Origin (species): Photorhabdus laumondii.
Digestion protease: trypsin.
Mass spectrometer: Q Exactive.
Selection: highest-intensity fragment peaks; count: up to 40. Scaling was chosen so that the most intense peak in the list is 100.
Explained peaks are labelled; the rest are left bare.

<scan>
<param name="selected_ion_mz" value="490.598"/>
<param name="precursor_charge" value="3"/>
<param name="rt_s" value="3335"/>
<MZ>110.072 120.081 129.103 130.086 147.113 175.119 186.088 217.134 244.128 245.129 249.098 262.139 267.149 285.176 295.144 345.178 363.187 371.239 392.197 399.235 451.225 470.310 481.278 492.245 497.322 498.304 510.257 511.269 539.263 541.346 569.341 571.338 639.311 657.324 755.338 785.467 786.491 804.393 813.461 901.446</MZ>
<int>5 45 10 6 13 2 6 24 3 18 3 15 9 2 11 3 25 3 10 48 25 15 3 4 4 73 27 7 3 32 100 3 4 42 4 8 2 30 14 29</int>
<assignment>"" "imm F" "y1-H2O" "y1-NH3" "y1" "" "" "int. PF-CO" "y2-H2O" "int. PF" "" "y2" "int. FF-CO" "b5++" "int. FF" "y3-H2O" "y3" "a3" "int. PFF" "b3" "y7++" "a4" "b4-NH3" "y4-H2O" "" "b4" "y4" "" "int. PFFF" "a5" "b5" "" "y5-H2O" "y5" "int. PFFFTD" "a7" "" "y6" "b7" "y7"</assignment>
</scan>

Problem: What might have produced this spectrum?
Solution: RIEVAPFFFTDK
Confidence in the match: high, 99%

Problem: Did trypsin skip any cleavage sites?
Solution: Total missed: 1 (after R1).